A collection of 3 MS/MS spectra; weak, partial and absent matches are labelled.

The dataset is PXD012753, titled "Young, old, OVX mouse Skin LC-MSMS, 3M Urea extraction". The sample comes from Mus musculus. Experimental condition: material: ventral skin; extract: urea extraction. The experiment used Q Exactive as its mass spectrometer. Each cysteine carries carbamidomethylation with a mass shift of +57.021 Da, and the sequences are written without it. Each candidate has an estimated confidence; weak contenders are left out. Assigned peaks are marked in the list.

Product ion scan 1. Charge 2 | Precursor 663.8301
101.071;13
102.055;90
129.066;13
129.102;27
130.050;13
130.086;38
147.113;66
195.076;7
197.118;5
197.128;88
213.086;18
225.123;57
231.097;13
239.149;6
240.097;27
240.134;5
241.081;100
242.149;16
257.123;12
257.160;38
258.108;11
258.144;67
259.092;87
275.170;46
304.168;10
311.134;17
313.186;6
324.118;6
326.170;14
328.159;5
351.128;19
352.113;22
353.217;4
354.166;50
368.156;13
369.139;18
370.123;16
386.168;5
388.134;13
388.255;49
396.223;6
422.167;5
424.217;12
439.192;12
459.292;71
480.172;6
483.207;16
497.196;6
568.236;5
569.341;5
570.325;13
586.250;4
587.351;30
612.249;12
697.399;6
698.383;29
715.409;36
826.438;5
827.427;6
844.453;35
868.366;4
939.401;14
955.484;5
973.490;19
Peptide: not identified

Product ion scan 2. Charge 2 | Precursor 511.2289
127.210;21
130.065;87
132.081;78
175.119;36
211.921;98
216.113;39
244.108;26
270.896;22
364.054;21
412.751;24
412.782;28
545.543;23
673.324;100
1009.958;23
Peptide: unassigned

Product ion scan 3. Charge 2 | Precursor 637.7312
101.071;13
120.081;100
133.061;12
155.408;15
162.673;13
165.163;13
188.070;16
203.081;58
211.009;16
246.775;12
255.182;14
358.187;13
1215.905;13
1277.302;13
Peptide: none found